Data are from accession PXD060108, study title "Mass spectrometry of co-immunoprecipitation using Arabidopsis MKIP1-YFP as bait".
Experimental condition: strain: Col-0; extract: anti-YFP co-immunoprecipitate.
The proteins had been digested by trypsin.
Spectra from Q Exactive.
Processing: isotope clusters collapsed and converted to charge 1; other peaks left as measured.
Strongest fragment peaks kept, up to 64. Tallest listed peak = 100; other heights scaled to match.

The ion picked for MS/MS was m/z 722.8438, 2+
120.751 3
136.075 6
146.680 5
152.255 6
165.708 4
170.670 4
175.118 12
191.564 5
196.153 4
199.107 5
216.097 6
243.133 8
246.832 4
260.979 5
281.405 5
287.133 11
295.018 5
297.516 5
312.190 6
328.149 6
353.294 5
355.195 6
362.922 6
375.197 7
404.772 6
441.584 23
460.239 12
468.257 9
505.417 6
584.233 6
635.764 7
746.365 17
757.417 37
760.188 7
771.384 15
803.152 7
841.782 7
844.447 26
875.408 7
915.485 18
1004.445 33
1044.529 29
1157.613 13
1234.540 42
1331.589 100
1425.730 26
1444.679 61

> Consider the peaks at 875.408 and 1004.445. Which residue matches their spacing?
Taking the difference yields 129.037, in agreement with glutamate (E), residue mass 129.043.

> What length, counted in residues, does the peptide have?
Residues: 12.

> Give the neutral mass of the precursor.
From (m/z − 1.00728) × 2 we get 1443.673 Da.

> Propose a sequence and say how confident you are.
LPTEEELEEEAR
Confidence: 99%

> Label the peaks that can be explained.
y11: 1331.59
p: 1444.68
y10: 1234.54
y8: 1004.45
y6: 746.37
y1: 175.12
y3: 375.20
y7: 875.41
PTE internal: 328.15
b3: 312.19

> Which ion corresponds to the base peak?
The signal at m/z 1331.589 corresponds to y11, namely the last 11 residues (PTEEELEEEAR), charge 1+.

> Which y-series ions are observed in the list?
y1, y3, y6, y7, y8, y10 and y11.

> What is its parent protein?
25S rRNA (cytosine-C(5))-methyltransferase NOP2A (NOP2A, Q9FG73), residues 195 to 206 (not unique: other genes encoding it, 2).